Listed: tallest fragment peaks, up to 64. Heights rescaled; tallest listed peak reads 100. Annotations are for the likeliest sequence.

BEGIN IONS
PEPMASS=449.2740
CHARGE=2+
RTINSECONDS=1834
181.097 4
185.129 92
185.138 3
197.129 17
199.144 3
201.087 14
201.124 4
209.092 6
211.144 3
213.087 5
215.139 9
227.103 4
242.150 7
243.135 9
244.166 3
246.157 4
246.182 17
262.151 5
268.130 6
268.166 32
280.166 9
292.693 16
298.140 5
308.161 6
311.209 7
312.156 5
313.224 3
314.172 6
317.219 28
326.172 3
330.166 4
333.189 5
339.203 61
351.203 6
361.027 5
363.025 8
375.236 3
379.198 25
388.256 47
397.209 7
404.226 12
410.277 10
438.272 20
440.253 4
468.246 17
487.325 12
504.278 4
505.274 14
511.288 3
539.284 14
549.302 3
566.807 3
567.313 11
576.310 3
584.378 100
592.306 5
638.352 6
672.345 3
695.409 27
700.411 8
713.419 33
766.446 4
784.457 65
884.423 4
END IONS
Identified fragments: b2+ (185.129) | internal-PV (197.129) | internal-AE (201.087) | internal-EP-H2O (209.092) | internal-EP (227.103) | internal-VAA (242.150) | y5++ (244.166) | y2+ (246.182) | internal-PVA (268.166) | y6++ (292.693) | internal-AEP (298.140) | internal-EPV-H2O (308.161) | b3+ (314.172) | y3+ (317.219) | internal-EPV (326.172) | internal-PVAA (339.203) | y4+ (388.256) | internal-AEPV (397.209) | internal-PVAAV (438.272) | y5+ (487.325) | y6+ (584.378) | y7-H2O+ (695.409) | y7+ (713.419) | y8-H2O+ (766.446) | y8+ (784.457)
Best match: IAEPVAAVK
Confidence: confident
Modifications: none
Elemental formula: C41H72N10O12
Theoretical neutral mass: 896.5331 Da
Error: +0.4 ppm
Share of listed intensity explained: 71%
Taxon: Chlorobaculum tepidum
Stretches of unproven order: V8-K9

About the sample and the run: The sample was taken from Chlorobaculum tepidum TLS. Conditions of this sample: material: extracellular sulfur globules; time: 40 hours post incubation. The peptides come from proteins digested with trypsin. For these spectra the fragmentation method was HCD.